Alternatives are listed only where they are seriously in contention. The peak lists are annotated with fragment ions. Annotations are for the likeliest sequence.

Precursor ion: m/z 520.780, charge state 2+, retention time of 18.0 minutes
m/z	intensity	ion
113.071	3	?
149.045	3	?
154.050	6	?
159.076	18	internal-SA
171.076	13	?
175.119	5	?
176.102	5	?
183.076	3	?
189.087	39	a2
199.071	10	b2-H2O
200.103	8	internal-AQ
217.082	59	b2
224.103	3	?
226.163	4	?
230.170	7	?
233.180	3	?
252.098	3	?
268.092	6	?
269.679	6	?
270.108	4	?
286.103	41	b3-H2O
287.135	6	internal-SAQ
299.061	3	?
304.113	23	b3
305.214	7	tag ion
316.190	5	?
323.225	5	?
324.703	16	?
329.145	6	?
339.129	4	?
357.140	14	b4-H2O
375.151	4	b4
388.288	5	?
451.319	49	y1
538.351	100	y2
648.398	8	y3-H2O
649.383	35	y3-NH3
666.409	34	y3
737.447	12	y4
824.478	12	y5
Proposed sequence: SESAQSK(tmtpro), 99%
Modified residues: a TMTpro tag on K7 | Bond coverage: 5 of 6 | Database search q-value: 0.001 | Residues whose order the peaks leave open: S1-E2

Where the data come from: The analysed material came from Homo sapiens. The digestion used trypsin. Spectra from Orbitrap Exploris 480, fragmentation method HCD.